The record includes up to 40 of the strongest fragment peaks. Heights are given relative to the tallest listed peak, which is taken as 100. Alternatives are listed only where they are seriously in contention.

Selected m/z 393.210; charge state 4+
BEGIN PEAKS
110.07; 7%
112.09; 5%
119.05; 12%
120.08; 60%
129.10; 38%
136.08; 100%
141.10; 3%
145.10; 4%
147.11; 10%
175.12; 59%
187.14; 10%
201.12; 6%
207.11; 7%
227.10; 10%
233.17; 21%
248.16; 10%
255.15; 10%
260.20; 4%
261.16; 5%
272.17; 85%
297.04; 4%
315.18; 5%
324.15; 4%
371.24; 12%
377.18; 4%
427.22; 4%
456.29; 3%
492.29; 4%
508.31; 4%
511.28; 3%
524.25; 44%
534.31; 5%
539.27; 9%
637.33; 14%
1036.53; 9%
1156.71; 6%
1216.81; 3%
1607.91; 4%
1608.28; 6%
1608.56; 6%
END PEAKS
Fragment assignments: imm(H) (110.07), imm(R-17) (112.09), imm(Y) (136.08), y1 (175.12), int IS (201.12), int PE (227.10), y2-17 (255.15), y2 (272.17), int WH (324.15), y3 (371.24), int PEIS (427.22), a4 (511.28), y4 (534.31), b4 (539.27), b9 (1036.53)
What it could be:
- SKWHPEISAYVPR	0.90
Modified residues: none
Formula: C73H108N20O19
Theoretical neutral mass: 1568.8100 Da
Protein: Rac GTPase (Rac, Q8I898)
Protein positions: 95-107
Protein's organism: Schistosoma mansoni
Observed mass: 1568.811 Da
Order not shown by the fragments: S1-H4, P5-A9

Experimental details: Sampled organism(s): Schistosoma mansoni. The sample: material: esophageal fragment; time: adult, 45 days after mouse infection. Proteins were subjected to digestion with trypsin.